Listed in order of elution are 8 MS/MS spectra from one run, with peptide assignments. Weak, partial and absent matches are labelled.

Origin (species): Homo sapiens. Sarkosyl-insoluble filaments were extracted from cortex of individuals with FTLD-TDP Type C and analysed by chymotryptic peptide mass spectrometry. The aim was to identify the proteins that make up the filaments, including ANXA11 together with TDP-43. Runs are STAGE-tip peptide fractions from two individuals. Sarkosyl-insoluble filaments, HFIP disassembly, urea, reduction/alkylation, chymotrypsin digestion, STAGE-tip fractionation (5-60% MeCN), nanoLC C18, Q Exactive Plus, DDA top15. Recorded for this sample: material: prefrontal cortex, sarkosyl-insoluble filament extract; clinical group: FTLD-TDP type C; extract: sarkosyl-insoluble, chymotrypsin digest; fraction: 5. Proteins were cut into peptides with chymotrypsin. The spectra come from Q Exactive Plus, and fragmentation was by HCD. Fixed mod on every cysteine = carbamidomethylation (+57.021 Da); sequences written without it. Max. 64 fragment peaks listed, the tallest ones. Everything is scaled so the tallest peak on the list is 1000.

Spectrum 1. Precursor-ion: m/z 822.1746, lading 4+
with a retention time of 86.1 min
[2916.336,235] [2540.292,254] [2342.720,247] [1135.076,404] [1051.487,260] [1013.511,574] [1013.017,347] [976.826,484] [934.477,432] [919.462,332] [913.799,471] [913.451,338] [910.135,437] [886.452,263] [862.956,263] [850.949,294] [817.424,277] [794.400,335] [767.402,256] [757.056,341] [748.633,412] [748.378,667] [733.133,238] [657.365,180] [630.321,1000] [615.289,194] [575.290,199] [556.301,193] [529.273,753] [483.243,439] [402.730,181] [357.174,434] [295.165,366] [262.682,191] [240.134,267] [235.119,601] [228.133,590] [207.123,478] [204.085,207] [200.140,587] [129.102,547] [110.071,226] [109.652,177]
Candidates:
* NLEKAGVDTSPDTQKILVDSREATSVPHIY isolated at M+2	60%
* something unlisted	40%
Fragment annotation:
[2916.336,235] [?] [2540.292,254] [?] [2342.720,247] [?] [1135.076,404] [y20++] [1051.487,260] [?] [1013.511,574] [b19++ iso1] [1013.017,347] [b19++] [976.826,484] [?] [934.477,432] [?] [919.462,332] [?] [913.799,471] [?] [913.451,338] [?] [910.135,437] [y25+++] [886.452,263] [?] [862.956,263] [?] [850.949,294] [?] [817.424,277] [precursor-NH3++++] [794.400,335] [?] [767.402,256] [?] [757.056,341] [y20+++] [748.633,412] [?] [748.378,667] [?] [733.133,238] [?] [657.365,180] [?] [630.321,1000] [y11++] [615.289,194] [?] [575.290,199] [?] [556.301,193] [b5+] [529.273,753] [y4+] [483.243,439] [?] [402.730,181] [?] [357.174,434] [b3+] [295.165,366] [y2+] [262.682,191] [?] [240.134,267] [?] [235.119,601] [?] [228.133,590] [b2+] [207.123,478] [?] [204.085,207] [?] [200.140,587] [a2+] [129.102,547] [?] [110.071,226] [Imm-H] [109.652,177] [?]

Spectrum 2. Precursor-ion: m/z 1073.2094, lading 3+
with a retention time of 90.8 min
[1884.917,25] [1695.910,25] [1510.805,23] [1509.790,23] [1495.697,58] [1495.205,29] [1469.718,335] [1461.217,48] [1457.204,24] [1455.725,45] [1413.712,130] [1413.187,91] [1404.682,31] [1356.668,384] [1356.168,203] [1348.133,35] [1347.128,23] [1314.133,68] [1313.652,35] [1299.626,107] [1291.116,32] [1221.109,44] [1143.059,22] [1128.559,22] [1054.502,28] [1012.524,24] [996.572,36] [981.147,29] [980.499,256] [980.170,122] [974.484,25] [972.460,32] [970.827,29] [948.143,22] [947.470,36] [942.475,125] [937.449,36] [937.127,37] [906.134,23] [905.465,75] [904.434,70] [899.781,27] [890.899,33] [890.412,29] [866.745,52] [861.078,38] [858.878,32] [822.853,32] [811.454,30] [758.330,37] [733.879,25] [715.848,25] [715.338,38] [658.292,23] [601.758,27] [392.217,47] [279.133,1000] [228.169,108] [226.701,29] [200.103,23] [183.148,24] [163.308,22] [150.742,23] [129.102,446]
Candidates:
* VKPGAENSRDYPDLAEEAGKKALADAQIPY isolated at M+1	60%
* something unlisted	40%
Fragment annotation:
[1884.917,25] [?] [1695.910,25] [?] [1510.805,23] [?] [1509.790,23] [?] [1495.697,58] [y28++ iso1] [1495.205,29] [y28++] [1469.718,335] [b28++] [1461.217,48] [b28-NH3++] [1457.204,24] [?] [1455.725,45] [?] [1413.712,130] [?] [1413.187,91] [b27++] [1404.682,31] [b27-NH3++] [1356.668,384] [?] [1356.168,203] [?] [1348.133,35] [?] [1347.128,23] [?] [1314.133,68] [?] [1313.652,35] [b25++] [1299.626,107] [?] [1291.116,32] [?] [1221.109,44] [?] [1143.059,22] [?] [1128.559,22] [b21++] [1054.502,28] [b10+] [1012.524,24] [?] [996.572,36] [?] [981.147,29] [?] [980.499,256] [?] [980.170,122] [?] [974.484,25] [?] [972.460,32] [?] [970.827,29] [?] [948.143,22] [?] [947.470,36] [?] [942.475,125] [?] [937.449,36] [?] [937.127,37] [?] [906.134,23] [?] [905.465,75] [?] [904.434,70] [?] [899.781,27] [?] [890.899,33] [?] [890.412,29] [?] [866.745,52] [?] [861.078,38] [?] [858.878,32] [?] [822.853,32] [?] [811.454,30] [?] [758.330,37] [?] [733.879,25] [?] [715.848,25] [?] [715.338,38] [b13++] [658.292,23] [?] [601.758,27] [?] [392.217,47] [y3+] [279.133,1000] [y2+] [228.169,108] [b2+] [226.701,29] [?] [200.103,23] [?] [183.148,24] [?] [163.308,22] [?] [150.742,23] [?] [129.102,446] [?]

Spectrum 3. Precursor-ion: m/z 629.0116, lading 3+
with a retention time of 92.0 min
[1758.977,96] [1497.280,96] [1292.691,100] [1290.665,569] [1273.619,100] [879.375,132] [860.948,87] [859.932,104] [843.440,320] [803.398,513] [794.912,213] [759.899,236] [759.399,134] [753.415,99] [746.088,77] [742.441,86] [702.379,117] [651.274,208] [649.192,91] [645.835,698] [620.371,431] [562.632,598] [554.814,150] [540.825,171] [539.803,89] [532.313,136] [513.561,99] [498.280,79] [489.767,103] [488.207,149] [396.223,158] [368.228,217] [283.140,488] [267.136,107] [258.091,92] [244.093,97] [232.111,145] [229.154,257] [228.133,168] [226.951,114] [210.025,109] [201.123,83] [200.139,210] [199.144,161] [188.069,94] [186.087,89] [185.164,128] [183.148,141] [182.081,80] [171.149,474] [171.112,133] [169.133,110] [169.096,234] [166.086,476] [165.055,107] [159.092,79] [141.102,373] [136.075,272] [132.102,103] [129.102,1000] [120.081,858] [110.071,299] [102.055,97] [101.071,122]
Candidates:
* VVPANIPDEELKRVASF isolated at M+1	90%
Molecular formula: C85H138N22O26
Intensity explained: 41%
Fragment annotation:
[1758.977,96] [?] [1497.280,96] [?] [1292.691,100] [?] [1290.665,569] [y11+] [1273.619,100] [?] [879.375,132] [?] [860.948,87] [?] [859.932,104] [?] [843.440,320] [y15++] [803.398,513] [?] [794.912,213] [y14++] [759.899,236] [y13++ iso1] [759.399,134] [y13++] [753.415,99] [?] [746.088,77] [?] [742.441,86] [?] [702.379,117] [y12++] [651.274,208] [?] [649.192,91] [?] [645.835,698] [y11++] [620.371,431] [?] [562.632,598] [y15+++] [554.814,150] [?] [540.825,171] [?] [539.803,89] [y9++] [532.313,136] [?] [513.561,99] [?] [498.280,79] [?] [489.767,103] [?] [488.207,149] [?] [396.223,158] [int(PANI)] [368.228,217] [?] [283.140,488] [int(PAN)] [267.136,107] [?] [258.091,92] [?] [244.093,97] [?] [232.111,145] [?] [229.154,257] [?] [228.133,168] [?] [226.951,114] [?] [210.025,109] [?] [201.123,83] [?] [200.139,210] [?] [199.144,161] [b2+] [188.069,94] [?] [186.087,89] [?] [185.164,128] [?] [183.148,141] [?] [182.081,80] [?] [171.149,474] [a2+] [171.112,133] [?] [169.133,110] [?] [169.096,234] [?] [166.086,476] [y1+] [165.055,107] [?] [159.092,79] [?] [141.102,373] [?] [136.075,272] [?] [132.102,103] [?] [129.102,1000] [?] [120.081,858] [Imm-F] [110.071,299] [?] [102.055,97] [Imm-E] [101.071,122] [?]

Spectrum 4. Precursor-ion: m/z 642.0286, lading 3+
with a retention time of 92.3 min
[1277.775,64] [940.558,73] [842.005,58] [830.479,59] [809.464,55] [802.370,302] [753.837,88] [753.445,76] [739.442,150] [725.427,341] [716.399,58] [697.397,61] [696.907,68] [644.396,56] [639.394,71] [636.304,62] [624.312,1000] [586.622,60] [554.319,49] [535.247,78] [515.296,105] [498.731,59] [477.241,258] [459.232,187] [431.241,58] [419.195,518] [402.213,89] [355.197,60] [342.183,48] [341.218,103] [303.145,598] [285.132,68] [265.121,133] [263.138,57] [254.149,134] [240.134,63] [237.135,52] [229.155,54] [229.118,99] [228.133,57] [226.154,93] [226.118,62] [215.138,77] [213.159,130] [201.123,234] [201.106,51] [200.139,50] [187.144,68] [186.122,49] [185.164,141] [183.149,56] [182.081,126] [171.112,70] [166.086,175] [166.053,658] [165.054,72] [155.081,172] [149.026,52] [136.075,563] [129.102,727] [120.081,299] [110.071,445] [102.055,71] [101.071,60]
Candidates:
* IVQIRDPKTLLPMPGVM[Oxidation]	90%
Molecular formula: C86H150N22O23S2
Precursor mass error: -2.4 ppm
Intensity explained: 28%
Fragment annotation:
[1277.775,64] [?] [940.558,73] [?] [842.005,58] [?] [830.479,59] [b15++] [809.464,55] [?] [802.370,302] [?] [753.837,88] [?] [753.445,76] [b13++] [739.442,150] [?] [725.427,341] [b6+] [716.399,58] [?] [697.397,61] [?] [696.907,68] [?] [644.396,56] [?] [639.394,71] [b11++] [636.304,62] [?] [624.312,1000] [?] [586.622,60] [?] [554.319,49] [?] [535.247,78] [?] [515.296,105] [?] [498.731,59] [?] [477.241,258] [?] [459.232,187] [?] [431.241,58] [?] [419.195,518] [y4+] [402.213,89] [?] [355.197,60] [y4-CH4SO+] [342.183,48] [int(LPM)] [341.218,103] [b3+] [303.145,598] [?] [285.132,68] [?] [265.121,133] [y2+] [263.138,57] [?] [254.149,134] [int(PGV)] [240.134,63] [?] [237.135,52] [?] [229.155,54] [?] [229.118,99] [?] [228.133,57] [?] [226.154,93] [?] [226.118,62] [?] [215.138,77] [?] [213.159,130] [b2+] [201.123,234] [y2-CH4SO+] [201.106,51] [?] [200.139,50] [?] [187.144,68] [?] [186.122,49] [?] [185.164,141] [a2+] [183.149,56] [?] [182.081,126] [?] [171.112,70] [?] [166.086,175] [?] [166.053,658] [y1+] [165.054,72] [?] [155.081,172] [?] [149.026,52] [?] [136.075,563] [?] [129.102,727] [?] [120.081,299] [?] [110.071,445] [?] [102.055,71] [y1-CH4SO+] [101.071,60] [Imm-Q]

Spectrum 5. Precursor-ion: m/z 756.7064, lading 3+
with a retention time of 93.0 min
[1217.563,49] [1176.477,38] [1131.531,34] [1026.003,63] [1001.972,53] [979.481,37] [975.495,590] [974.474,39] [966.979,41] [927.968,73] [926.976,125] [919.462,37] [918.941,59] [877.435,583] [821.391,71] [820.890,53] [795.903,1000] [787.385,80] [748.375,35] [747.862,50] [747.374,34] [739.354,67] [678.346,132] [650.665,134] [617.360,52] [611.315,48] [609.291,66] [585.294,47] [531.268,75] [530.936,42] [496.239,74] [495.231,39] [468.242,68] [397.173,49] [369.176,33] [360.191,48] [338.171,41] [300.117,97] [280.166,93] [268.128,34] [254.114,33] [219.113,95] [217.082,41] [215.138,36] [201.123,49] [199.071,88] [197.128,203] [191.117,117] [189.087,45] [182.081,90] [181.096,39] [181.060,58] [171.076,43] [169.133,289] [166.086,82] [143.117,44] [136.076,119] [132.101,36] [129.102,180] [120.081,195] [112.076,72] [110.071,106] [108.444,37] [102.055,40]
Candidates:
* ESTPVYPNAGRYWETVERL isolated at M+1	90%
Molecular formula: C102H151N27O32
Intensity explained: 59%
Fragment annotation:
[1217.563,49] [?] [1176.477,38] [?] [1131.531,34] [?] [1026.003,63] [?] [1001.972,53] [?] [979.481,37] [?] [975.495,590] [y16++] [974.474,39] [?] [966.979,41] [y16-NH3++] [927.968,73] [?] [926.976,125] [y15++] [919.462,37] [?] [918.941,59] [?] [877.435,583] [y14++] [821.391,71] [?] [820.890,53] [?] [795.903,1000] [y13++] [787.385,80] [y13-NH3++] [748.375,35] [?] [747.862,50] [?] [747.374,34] [y12++] [739.354,67] [?] [678.346,132] [?] [650.665,134] [y16+++] [617.360,52] [y5+] [611.315,48] [?] [609.291,66] [?] [585.294,47] [?] [531.268,75] [?] [530.936,42] [?] [496.239,74] [b5-H2O+] [495.231,39] [?] [468.242,68] [?] [397.173,49] [b4-H2O+] [369.176,33] [?] [360.191,48] [int(PVY)] [338.171,41] [?] [300.117,97] [b3-H2O+] [280.166,93] [?] [268.128,34] [?] [254.114,33] [?] [219.113,95] [?] [217.082,41] [b2+] [215.138,36] [?] [201.123,49] [int(TV)] [199.071,88] [b2-H2O+] [197.128,203] [int(PV)] [191.117,117] [?] [189.087,45] [a2+] [182.081,90] [?] [181.096,39] [?] [181.060,58] [?] [171.076,43] [?] [169.133,289] [int(PV-CO)] [166.086,82] [?] [143.117,44] [?] [136.076,119] [Imm-Y] [132.101,36] [y1+] [129.102,180] [?] [120.081,195] [?] [112.076,72] [?] [110.071,106] [?] [108.444,37] [?] [102.055,40] [a1+]

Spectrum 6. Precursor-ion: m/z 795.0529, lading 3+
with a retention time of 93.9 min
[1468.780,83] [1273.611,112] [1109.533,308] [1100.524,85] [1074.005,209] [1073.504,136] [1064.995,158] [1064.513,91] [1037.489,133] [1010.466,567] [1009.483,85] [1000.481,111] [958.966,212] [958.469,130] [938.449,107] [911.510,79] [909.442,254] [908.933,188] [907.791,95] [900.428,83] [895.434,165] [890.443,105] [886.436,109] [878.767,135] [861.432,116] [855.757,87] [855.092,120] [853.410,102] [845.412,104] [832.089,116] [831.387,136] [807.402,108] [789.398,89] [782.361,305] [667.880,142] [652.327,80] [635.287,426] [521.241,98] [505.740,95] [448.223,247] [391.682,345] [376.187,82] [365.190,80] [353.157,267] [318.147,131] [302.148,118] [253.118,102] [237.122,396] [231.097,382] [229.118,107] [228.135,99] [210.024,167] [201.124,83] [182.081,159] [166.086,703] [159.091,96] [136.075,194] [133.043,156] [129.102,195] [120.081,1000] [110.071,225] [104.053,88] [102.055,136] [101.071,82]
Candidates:
* HGGTPANFLDVGGGATVHQVTEAF isolated at M+1	99%
Molecular formula: C105H156N30O34
Intensity explained: 72%
Fragment annotation:
[1468.780,83] [?] [1273.611,112] [y13+] [1109.533,308] [b11+] [1100.524,85] [b23-NH3++] [1074.005,209] [b22++ iso1] [1073.504,136] [b22++] [1064.995,158] [b22-NH3++] [1064.513,91] [b22-H2O++] [1037.489,133] [?] [1010.466,567] [b10+] [1009.483,85] [?] [1000.481,111] [b21-NH3++] [958.966,212] [b20++ iso1] [958.469,130] [b20++] [938.449,107] [?] [911.510,79] [?] [909.442,254] [b19++ iso1] [908.933,188] [b19++] [907.791,95] [?] [900.428,83] [b19-NH3++] [895.434,165] [b9+] [890.443,105] [?] [886.436,109] [?] [878.767,135] [?] [861.432,116] [?] [855.757,87] [?] [855.092,120] [?] [853.410,102] [?] [845.412,104] [?] [832.089,116] [?] [831.387,136] [y7+] [807.402,108] [?] [789.398,89] [?] [782.361,305] [b8+] [667.880,142] [?] [652.327,80] [?] [635.287,426] [b7+] [521.241,98] [b6+] [505.740,95] [b10++] [448.223,247] [b9++] [391.682,345] [b8++] [376.187,82] [int(FLD)] [365.190,80] [int(VHQ)] [353.157,267] [b4+] [318.147,131] [b7++] [302.148,118] [?] [253.118,102] [?] [237.122,396] [y2+] [231.097,382] [int(TE)] [229.118,107] [int(LD)] [228.135,99] [int(QV)] [210.024,167] [?] [201.124,83] [int(TV)] [182.081,159] [?] [166.086,703] [y1+] [159.091,96] [?] [136.075,194] [?] [133.043,156] [?] [129.102,195] [?] [120.081,1000] [Imm-F] [110.071,225] [Imm-H] [104.053,88] [?] [102.055,136] [Imm-E] [101.071,82] [Imm-Q]

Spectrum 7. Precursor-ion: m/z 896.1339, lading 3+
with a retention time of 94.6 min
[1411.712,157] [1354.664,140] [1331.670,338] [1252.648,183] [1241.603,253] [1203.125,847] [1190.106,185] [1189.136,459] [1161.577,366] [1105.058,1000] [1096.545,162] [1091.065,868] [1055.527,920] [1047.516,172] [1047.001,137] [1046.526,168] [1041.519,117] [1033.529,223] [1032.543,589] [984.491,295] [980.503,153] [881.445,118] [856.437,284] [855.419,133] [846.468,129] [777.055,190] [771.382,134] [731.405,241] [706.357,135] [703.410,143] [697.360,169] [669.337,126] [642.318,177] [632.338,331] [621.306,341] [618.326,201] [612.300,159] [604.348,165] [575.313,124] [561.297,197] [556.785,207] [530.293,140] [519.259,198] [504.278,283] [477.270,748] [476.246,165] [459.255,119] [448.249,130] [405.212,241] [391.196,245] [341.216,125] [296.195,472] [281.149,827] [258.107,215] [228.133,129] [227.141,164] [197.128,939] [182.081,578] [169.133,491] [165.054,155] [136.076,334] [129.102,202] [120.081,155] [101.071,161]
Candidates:
* ERNLETLQQELGIEGENRVPVVY isolated at M+1	99%
Molecular formula: C116H189N33O40
Intensity explained: 66%
Fragment annotation:
[1411.712,157] [b12+] [1354.664,140] [b11+] [1331.670,338] [y12+] [1252.648,183] [b22++] [1241.603,253] [b10+] [1203.125,847] [b21++] [1190.106,185] [?] [1189.136,459] [?] [1161.577,366] [y10+] [1105.058,1000] [b19++] [1096.545,162] [b19-NH3++] [1091.065,868] [?] [1055.527,920] [b18++] [1047.516,172] [?] [1047.001,137] [b18-NH3++] [1046.526,168] [b18-H2O++] [1041.519,117] [?] [1033.529,223] [?] [1032.543,589] [y9+] [984.491,295] [b8+] [980.503,153] [?] [881.445,118] [?] [856.437,284] [b7+] [855.419,133] [?] [846.468,129] [y7+] [777.055,190] [?] [771.382,134] [?] [731.405,241] [?] [706.357,135] [b12++] [703.410,143] [?] [697.360,169] [b12-H2O++] [669.337,126] [b11-NH3++] [642.318,177] [b5+] [632.338,331] [?] [621.306,341] [b10++] [618.326,201] [?] [612.300,159] [b10-H2O++] [604.348,165] [?] [575.313,124] [?] [561.297,197] [?] [556.785,207] [b9++] [530.293,140] [?] [519.259,198] [?] [504.278,283] [?] [477.270,748] [y4+] [476.246,165] [?] [459.255,119] [y4-H2O+] [448.249,130] [?] [405.212,241] [?] [391.196,245] [?] [341.216,125] [?] [296.195,472] [int(VPV)] [281.149,827] [y2+] [258.107,215] [int(QE)] [228.133,129] [int(NL)] [227.141,164] [?] [197.128,939] [int(VP)] [182.081,578] [y1+] [169.133,491] [int(VP-CO)] [165.054,155] [?] [136.076,334] [Imm-Y] [129.102,202] [?] [120.081,155] [?] [101.071,161] [Imm-Q]

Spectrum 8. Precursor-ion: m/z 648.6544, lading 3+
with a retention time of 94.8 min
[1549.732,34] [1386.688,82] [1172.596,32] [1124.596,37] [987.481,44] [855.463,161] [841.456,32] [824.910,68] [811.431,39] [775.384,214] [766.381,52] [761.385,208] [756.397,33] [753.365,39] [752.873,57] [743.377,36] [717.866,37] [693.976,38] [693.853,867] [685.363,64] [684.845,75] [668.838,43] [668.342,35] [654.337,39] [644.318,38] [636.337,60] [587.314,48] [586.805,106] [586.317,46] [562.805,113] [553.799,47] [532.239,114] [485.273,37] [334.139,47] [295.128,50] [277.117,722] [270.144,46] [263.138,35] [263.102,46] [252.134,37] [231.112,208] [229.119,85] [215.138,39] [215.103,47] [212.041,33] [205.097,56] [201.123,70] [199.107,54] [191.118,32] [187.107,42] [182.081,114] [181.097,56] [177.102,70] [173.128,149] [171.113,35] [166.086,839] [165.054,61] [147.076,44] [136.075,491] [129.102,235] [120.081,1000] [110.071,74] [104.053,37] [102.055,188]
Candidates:
* VDGKGRELPTAFDYVEF isolated at M+1	99%
Molecular formula: C89H131N21O28
Intensity explained: 72%
Fragment annotation:
[1549.732,34] [?] [1386.688,82] [b13+] [1172.596,32] [?] [1124.596,37] [b11+] [987.481,44] [?] [855.463,161] [b8+] [841.456,32] [?] [824.910,68] [b15++] [811.431,39] [?] [775.384,214] [b14++] [766.381,52] [b14-H2O++] [761.385,208] [?] [756.397,33] [?] [753.365,39] [?] [752.873,57] [?] [743.377,36] [?] [717.866,37] [?] [693.976,38] [?] [693.853,867] [b13++] [685.363,64] [?] [684.845,75] [b13-H2O++] [668.838,43] [?] [668.342,35] [?] [654.337,39] [?] [644.318,38] [?] [636.337,60] [b12++] [587.314,48] [?] [586.805,106] [?] [586.317,46] [?] [562.805,113] [b11++] [553.799,47] [b11-H2O++] [532.239,114] [int(PTAFD)] [485.273,37] [?] [334.139,47] [int(AFD)] [295.128,50] [y2+] [277.117,722] [y2-H2O+] [270.144,46] [int(PTA)] [263.138,35] [int(YV)] [263.102,46] [int(FD)] [252.134,37] [int(PTA-H2O)] [231.112,208] [?] [229.119,85] [int(VE)] [215.138,39] [?] [215.103,47] [b2+] [212.041,33] [?] [205.097,56] [?] [201.123,70] [int(VE-CO)] [199.107,54] [int(PT)] [191.118,32] [?] [187.107,42] [a2+] [182.081,114] [?] [181.097,56] [int(PT-H2O)] [177.102,70] [?] [173.128,149] [?] [171.113,35] [int(PT-CO)] [166.086,839] [y1+] [165.054,61] [?] [147.076,44] [?] [136.075,491] [Imm-Y] [129.102,235] [?] [120.081,1000] [Imm-F] [110.071,74] [?] [104.053,37] [?] [102.055,188] [Imm-E]